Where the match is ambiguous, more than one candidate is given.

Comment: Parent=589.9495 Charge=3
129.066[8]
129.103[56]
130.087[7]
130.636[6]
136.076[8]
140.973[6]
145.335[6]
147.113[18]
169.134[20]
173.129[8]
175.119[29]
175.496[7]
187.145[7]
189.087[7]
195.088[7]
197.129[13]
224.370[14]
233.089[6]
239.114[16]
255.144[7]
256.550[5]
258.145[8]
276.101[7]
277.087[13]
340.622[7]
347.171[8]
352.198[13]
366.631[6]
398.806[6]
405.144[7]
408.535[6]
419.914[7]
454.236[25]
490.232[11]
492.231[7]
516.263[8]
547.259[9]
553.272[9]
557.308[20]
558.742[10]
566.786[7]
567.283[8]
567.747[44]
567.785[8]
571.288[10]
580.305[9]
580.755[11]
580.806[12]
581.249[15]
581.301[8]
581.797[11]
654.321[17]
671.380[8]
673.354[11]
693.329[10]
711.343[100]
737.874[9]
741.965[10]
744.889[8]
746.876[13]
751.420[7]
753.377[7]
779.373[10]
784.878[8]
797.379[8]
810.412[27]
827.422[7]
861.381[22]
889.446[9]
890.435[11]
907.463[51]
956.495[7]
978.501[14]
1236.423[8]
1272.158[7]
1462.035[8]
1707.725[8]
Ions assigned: 129.066 is b2 | 136.076 is Y immonium | 169.134 is int(PV-CO) | 175.119 is y1 | 197.129 is int(PV) | 258.145 is int(VGT) | 276.101 is b3 | 277.087 is int(M[Oxidation]E) | 347.171 is y6-H2O++ | 405.144 is b4 | 454.236 is y8++ | 547.259 is y14+++ | 553.272 is y4 | 654.321 is y5 | 693.329 is y6-H2O | 711.343 is y6 | 737.874 is y13-H2O++ | 746.876 is y13++ | 797.379 is b8-CH4SO | 810.412 is y7 | 861.381 is b8 | 889.446 is y8-H2O | 890.435 is y8-NH3 | 907.463 is y8 | 978.501 is y9
Putative peptide: GAM[Oxidation]EEQKAPVGTNYTR
Conf.: 99%
PTMs: oxidation on M3 | Molecular formula: C73H118N22O27S | Share of listed intensity explained: 46% | Backbone bonds with an ion: 10 of 15 | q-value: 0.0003 | Source protein: Drebrin-like protein (Abp1, Q9VU84) | Species: Drosophila melanogaster | Precursor neutral mass: 1766.827 Da | Order taken from the database: G1-A2, E5-K7, N13-T15

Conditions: The material is from Drosophila melanogaster. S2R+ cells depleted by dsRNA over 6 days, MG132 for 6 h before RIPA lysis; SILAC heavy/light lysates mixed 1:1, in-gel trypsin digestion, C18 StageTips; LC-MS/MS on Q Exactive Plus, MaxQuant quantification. Sample details: strain: S2R+; material: cells; genotype: control knockdown (lacZ dsRNA). The proteins were cleaved with trypsin. Fragmentation: HCD; instrument: Q Exactive Plus.